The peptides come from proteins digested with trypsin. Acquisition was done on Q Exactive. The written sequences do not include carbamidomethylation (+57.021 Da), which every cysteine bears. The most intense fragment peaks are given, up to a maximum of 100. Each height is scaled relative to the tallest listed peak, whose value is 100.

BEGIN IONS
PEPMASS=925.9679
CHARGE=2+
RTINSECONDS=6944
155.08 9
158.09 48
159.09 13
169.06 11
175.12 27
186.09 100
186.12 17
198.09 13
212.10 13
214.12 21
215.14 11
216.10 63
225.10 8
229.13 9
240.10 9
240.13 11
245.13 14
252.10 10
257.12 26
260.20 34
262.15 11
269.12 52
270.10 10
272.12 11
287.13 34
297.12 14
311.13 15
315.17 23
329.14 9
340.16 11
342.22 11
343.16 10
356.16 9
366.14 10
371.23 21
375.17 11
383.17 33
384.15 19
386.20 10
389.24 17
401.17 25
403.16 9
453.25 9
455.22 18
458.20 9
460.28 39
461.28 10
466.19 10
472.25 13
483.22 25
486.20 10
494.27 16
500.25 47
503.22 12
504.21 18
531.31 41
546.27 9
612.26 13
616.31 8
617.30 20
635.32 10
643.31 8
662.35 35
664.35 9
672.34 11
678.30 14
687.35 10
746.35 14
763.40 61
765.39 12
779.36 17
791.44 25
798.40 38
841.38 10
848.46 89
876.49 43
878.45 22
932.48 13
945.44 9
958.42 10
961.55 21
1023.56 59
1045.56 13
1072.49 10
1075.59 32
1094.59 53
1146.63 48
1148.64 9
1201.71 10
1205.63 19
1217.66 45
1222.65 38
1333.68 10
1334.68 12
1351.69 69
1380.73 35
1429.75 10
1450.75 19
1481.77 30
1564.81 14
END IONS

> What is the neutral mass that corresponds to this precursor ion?
1849.921 Da; that is (m/z − 1.00728) times 2.

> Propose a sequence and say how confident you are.
NATNVEQAFLTMAAEIK (confidence 99%)

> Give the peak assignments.
y2 260.20, y3 389.24, y4 460.28, y5 531.31, y6 662.35, y7 763.40, y8 876.49, y9 1023.56, y10 1094.59, y11 1222.65, y12 1351.69, y13 1450.75, y14 1564.81, b2 186.09, b3 287.13, b4 401.17, b5 500.25, y3-H2O 371.23, y11-NH3 1205.63, y12-H2O 1333.68, y12-NH3 1334.68, b2-NH3 169.06, b3-H2O 269.12, b4-H2O 383.17, b4-NH3 384.15, b5-NH3 483.22, b6-NH3 612.26, b9-NH3 958.42, a2 158.09, a5 472.25, internal NV-CO 186.12, internal TN-H2O 198.09, internal NV 214.12, internal LT 215.14, internal TN 216.10, internal AAE 272.12, internal EQA-H2O 311.13, internal TNV 315.17, internal EQA 329.14, internal NVE 343.16, internal ATNV 386.20, internal MAAE 403.16

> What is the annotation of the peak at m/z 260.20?
The m/z 260.20 peak is y2, meaning the last 2 residues (IK), charge 1+.

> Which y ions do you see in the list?
y2, y3, y4, y5, y6, y7, y8, y9, y10, y11, y12, y13 and y14.

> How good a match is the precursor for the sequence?
The error is -1.7 ppm relative to the theoretical m/z of 925.9695.